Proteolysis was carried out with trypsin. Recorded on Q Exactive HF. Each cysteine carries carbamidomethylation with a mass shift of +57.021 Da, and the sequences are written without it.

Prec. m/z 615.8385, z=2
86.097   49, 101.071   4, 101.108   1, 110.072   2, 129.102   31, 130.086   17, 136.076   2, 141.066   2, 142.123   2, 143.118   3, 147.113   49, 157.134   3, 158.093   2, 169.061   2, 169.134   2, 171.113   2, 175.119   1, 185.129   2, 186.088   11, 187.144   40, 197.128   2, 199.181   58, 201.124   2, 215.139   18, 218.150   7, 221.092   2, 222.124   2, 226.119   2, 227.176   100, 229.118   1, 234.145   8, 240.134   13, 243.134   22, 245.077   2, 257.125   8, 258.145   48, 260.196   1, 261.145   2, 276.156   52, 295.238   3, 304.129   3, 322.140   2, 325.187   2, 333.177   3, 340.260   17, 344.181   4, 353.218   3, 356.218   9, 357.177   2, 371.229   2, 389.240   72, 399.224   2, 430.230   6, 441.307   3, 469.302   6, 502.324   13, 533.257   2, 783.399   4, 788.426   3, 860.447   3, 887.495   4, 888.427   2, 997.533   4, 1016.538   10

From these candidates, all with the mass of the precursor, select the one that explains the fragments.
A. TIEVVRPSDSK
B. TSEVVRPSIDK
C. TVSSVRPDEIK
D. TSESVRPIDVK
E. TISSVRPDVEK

Option A, TIEVVRPSDSK. How many b and y ions match? 9 for A, 1 for B, 4 for C, 1 for D and 4 for E.

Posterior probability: 0.95
Peaks accounted for:
* 86.10 = imm(L/I)
* 101.11 = imm(K)
* 129.10 = y1-H2O
* 130.09 = y1-NH3
* 147.11 = y1
* 187.14 = a2
* 197.13 = b2-H2O
* 215.14 = b2
* 234.15 = y2
* 344.18 = b3
* 533.26 = y5
* 788.43 = y7
* 887.50 = y8
* 997.53 = b9
* 1016.54 = y9